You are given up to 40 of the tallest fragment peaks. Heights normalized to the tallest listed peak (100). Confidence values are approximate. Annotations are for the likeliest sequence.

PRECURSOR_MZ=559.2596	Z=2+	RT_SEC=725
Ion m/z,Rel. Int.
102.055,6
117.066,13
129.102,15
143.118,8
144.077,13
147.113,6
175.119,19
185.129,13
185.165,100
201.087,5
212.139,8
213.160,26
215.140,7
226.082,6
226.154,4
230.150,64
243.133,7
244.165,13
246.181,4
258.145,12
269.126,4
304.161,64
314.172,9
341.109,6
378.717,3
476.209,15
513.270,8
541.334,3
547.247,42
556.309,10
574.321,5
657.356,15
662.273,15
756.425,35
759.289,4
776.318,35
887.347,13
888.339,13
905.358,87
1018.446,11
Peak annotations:
102.055: E immonium
175.119: y1
185.165: a2
213.160: b2
215.140: int. IE-CO
243.133: int. IE
304.161: y2
476.209: y4
547.247: y5
662.273: y6
759.289: y7-NH3
776.318: y7
887.347: y8-H2O
888.339: y8-NH3
905.358: y8
1018.446: y9
Assignment: VIENDAGDER, almost certain, 99%
Chemical formula: C44H72N14O20; Monoisotopic mass: 1116.5047 Da; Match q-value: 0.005; Precursor neutral mass: 1116.505 Da; Cleavage: one end was not made by the enzyme

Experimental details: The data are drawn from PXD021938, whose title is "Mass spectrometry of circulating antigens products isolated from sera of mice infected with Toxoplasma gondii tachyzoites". Sample details: organism: Mus musculus infected with Toxoplasma gondii; material: serum; treatment: infection with T. gondii RH tachyzoites; time: 60 h post-infection; extract: immunoprecipitation with anti-ESA mouse serum, SDS-PAGE. Digestion: trypsin. Mass spectrometer used: Q Exactive HF.